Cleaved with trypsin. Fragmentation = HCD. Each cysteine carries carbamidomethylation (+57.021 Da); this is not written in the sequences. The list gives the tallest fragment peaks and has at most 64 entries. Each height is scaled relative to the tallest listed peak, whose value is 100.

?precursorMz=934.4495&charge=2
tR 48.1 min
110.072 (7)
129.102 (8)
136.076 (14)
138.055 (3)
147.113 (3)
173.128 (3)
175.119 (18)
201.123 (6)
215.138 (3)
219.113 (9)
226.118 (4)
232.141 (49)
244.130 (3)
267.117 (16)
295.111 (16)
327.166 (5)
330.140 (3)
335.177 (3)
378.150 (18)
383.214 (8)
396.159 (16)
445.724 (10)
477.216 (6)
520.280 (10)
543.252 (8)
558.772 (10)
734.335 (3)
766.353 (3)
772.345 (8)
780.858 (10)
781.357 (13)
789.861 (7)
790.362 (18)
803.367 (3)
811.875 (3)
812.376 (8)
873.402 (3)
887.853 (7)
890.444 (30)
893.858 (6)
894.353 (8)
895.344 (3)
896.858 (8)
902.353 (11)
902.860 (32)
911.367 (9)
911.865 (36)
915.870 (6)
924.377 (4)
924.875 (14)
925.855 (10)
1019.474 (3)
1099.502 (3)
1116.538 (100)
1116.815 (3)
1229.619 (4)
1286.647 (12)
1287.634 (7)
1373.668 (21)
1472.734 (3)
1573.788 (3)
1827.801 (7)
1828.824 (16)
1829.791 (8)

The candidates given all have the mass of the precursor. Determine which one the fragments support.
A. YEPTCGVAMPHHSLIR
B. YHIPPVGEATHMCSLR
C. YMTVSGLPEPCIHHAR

Candidate C. b and y ions matched in the spectrum: 1 for A, 2 for B and 15 for C.

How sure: 99%
Explained peaks:
1116.538 → y9+
890.444 → y7+
1373.668 → y12+
175.119 → y1+
378.150 → b3-H2O+
267.117 → a2+
295.111 → b2+
396.159 → b3+
136.076 → Imm-Y
1286.647 → y11+
558.772 → y9++
520.280 → y4+
383.214 → y3+
110.072 → Imm-H
201.123 → internal TV
477.216 → b4-H2O+
226.118 → internal VSG-H2O
1229.619 → y10+
1099.502 → y9-NH3+
173.128 → internal TV-CO
811.875 → b14++
1472.734 → y13+
244.130 → internal VSG
1019.474 → y8+
873.402 → y7-NH3+
734.335 → b13-H2O++
1573.788 → y14+